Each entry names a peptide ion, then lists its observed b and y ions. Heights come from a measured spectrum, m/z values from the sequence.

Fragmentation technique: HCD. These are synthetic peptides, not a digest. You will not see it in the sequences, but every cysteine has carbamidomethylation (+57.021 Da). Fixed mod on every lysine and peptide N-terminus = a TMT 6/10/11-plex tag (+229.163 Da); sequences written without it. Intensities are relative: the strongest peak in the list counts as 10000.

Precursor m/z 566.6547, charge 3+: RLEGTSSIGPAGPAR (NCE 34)
175.119: 1899 y1
193.639: 300 b1^2+
250.181: 100 b2^2+
284.664: 3301 y6^2+
313.174: 1400 y7^2+
314.703: 1500 b3^2+
343.209: 1100 y3
386.271: 200 b1
393.737: 500 b5^2+
400.230: 2700 y4
437.253: 1400 b6^2+
471.267: 2400 y5
480.769: 5298 b7^2+
537.311: 3201 b8^2+
565.822: 6699 b9^2+
568.320: 5498 y6
614.348: 600 b10^2+
625.342: 10000 y7
628.398: 200 b3
649.867: 1600 b11^2+
678.378: 2500 b12^2+
726.904: 200 b13^2+
738.426: 1400 y8
762.423: 800 b14^2+
786.467: 200 b5
825.458: 800 y9
873.499: 200 b6
912.490: 300 y10
960.531: 1300 b7
1013.537: 200 y11
1070.559: 300 y12
1073.615: 500 b8
1130.637: 600 b9

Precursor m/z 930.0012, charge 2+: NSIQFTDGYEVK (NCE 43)
344.213: 6499 b1
376.276: 6602 y1
431.245: 10000 b2
475.344: 3701 y2
544.329: 5000 b3
604.387: 1600 y3
672.388: 5298 b4
767.450: 500 y4
819.456: 1200 b5
824.472: 3201 y5
920.504: 400 b6
939.498: 600 y6
1035.531: 1200 b7
1040.546: 900 y7
1092.552: 800 b8
1187.615: 500 y8
1255.616: 400 b9

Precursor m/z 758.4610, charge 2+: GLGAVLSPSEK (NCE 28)
287.192: 1899 b1
376.276: 4700 y1
400.276: 3601 b2
457.297: 1801 b3
505.318: 900 y2
528.334: 5601 b4
592.350: 400 y3
627.403: 8398 b5
689.403: 10000 y4
740.487: 7598 b6
776.435: 8599 y5
827.519: 6099 b7
889.519: 4800 y6
988.588: 1899 y7
1011.604: 200 b9
1059.625: 500 y8
1116.646: 1400 y9
1140.646: 1000 b10
1229.730: 400 y10

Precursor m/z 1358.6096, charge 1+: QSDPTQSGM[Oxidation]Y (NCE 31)
358.229: 800 b1
445.261: 600 b2
560.288: 10000 b3
758.388: 900 b5
799.329: 700 y7
886.447: 1899 b6
973.479: 1500 b7
1030.500: 1300 b8
1177.536: 400 b9

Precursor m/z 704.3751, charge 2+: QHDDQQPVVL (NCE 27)
231.170: 700 y2
427.204: 500 b5^2+
427.292: 2700 y4
491.233: 10000 b6^2+
495.288: 200 b2
525.764: 200 y9^2+
539.759: 4299 b7^2+
589.294: 10000 b8^2+
610.315: 300 b3
638.828: 3601 b9^2+
725.342: 500 b4
853.400: 700 b5
981.459: 3999 b6
1177.580: 200 b8

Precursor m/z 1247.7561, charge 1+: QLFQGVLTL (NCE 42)
358.229: 10000 b1
471.313: 4099 b2
618.381: 1801 b3
746.440: 1200 b4
803.461: 1200 b5
902.530: 100 b6

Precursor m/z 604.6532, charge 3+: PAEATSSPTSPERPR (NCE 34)
175.119: 4099 y1
214.640: 4099 y3^2+
272.172: 4399 y2
327.688: 2700 y5^2+
371.204: 1899 y6^2+
398.260: 2500 b2
421.728: 500 y7^2+
428.273: 1400 y3
470.254: 5400 y8^2+
513.770: 1600 y9^2+
527.303: 10000 b3
557.286: 1000 y10^2+
598.340: 8398 b4
607.810: 500 y11^2+
643.328: 1801 y12^2+
654.368: 3999 y5
699.387: 5200 b5
707.850: 700 y13^2+
741.400: 2600 y6
770.894: 800 b13^2+
786.419: 4800 b6
819.420: 2700 b14^2+
842.448: 2200 y7
873.452: 5298 b7
939.501: 3601 y8
1026.533: 700 y9
1071.552: 800 b9
1113.565: 900 y10
1158.584: 400 b10
1285.650: 400 y12
1384.679: 600 b12

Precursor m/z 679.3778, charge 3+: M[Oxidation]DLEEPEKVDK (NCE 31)
376.276: 5400 y1
377.206: 500 b1
474.318: 2700 y4^2+
491.303: 1300 y2
492.233: 1300 b2
587.366: 10000 y6^2+
590.371: 1000 y3
605.317: 500 b3
651.887: 2200 y7^2+
716.408: 1200 y8^2+
723.881: 600 b8^2+
734.359: 500 b4
772.950: 4900 y9^2+
830.464: 2200 y10^2+
830.929: 4199 b10^2+
863.402: 2000 b5
1089.497: 800 b7